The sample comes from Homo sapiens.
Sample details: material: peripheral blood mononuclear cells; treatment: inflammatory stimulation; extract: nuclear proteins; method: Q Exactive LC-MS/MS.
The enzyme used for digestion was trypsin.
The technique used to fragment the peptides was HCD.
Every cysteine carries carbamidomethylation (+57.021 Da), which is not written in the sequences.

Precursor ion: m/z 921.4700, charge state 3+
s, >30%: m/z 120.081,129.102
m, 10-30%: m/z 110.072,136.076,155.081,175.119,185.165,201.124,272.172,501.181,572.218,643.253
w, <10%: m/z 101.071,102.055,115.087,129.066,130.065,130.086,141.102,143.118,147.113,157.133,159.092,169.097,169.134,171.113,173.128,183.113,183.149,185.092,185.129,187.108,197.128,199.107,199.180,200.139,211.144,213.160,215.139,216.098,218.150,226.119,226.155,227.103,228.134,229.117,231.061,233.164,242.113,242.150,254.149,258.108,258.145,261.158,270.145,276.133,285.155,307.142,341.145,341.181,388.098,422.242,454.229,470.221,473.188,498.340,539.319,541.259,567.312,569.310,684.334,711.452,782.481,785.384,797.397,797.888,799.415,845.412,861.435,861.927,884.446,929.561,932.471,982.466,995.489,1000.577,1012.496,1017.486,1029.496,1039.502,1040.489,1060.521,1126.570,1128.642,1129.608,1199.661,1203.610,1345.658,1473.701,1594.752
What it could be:
* DLKPENLLIDHQ[Deamidated]GYIQVTDFGFAK, 45%
* DLKPEN[Deamidated]LLIDHQGYIQVTDFGFAK, 35%
* DLKPENLLIDHQGYIQ[Deamidated]VTDFGFAK, 15%
Organism: Homo sapiens; Observed mass: 2761.388 Da
Fragment matches, taking the likeliest candidate: 129.102 y1-18 | 120.081 imm F | 136.076 imm Y | 110.072 imm H | 201.124 a2 | 569.310 y5 | 200.139 y2-18 | 101.071 imm Q | 147.113 y1 | 130.086 y1-17 | 341.145 internal PEN | 276.133 internal GFA | 1203.610 y21^2+ | 785.384 y7 | 422.242 y4 | 183.113 y3^2+ | 102.055 imm E | 884.446 y8 | 218.150 y2 | 229.117 b2 | 454.229 internal PENL | 797.397 y14-18^2+ | 1012.496 y9 | 567.312 b10-18^2+ | 1345.658 y12 | 285.155 y5^2+ | 797.888 y14-17^2+ | 684.334 y6 | 995.489 y9-17 | 1594.752 y14-17